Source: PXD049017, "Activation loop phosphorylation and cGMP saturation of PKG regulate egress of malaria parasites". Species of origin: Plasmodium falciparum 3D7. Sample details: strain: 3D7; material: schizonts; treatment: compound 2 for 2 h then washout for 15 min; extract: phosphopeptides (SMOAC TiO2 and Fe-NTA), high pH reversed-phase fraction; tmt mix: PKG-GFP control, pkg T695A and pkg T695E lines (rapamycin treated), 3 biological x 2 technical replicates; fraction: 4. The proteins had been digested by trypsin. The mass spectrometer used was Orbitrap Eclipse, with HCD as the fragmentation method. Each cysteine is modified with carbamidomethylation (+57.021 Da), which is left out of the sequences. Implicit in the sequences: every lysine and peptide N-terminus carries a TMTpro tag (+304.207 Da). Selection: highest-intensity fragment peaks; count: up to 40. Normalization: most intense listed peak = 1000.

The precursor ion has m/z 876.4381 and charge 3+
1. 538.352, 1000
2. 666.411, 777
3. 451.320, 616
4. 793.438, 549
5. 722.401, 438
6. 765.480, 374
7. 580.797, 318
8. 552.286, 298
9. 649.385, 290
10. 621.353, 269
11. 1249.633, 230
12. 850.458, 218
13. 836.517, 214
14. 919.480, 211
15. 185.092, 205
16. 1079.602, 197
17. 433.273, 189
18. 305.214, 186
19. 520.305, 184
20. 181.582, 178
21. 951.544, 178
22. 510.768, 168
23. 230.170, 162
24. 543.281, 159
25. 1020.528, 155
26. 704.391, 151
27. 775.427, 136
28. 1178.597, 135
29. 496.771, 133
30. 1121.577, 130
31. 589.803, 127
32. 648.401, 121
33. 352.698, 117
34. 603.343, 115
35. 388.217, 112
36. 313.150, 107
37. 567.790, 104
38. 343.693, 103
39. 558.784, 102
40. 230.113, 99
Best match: GASTTAGS[+79.9663]TTGATTGANAVQSK, probability 85% or GASTTAGST[+79.9663]TGATTGANAVQSK, probability 10%
Mods: phosphorylation on S8; Theoretical neutral mass: 2626.3096 Da; Precursor mass error: -6.5 ppm; Matched intensity: 71%; Cleavages seen: 11 of 21; Organism: Plasmodium falciparum; Measured neutral mass: 2626.292 Da; Order taken from the database: G1-A2, S8-N17
Ion assignments (first sequence): y2 at 538.35, y3 at 666.41, y1 at 451.32, b6 at 793.44, b5 at 722.40, y4 at 765.48, y3-17 at 649.39, b4 at 621.35, b12-98 at 1249.63, b7 at 850.46, y5 at 836.52, b8-98 at 919.48, b2 at 433.27, intact tag at 305.21, b3 at 520.31, b9-98 at 1020.53, b5-18 at 704.39, b6-18 at 775.43, b11-98 at 1178.60, b10-98 at 1121.58, y3-18 at 648.40, b4-18 at 603.34, internal TAG at 230.11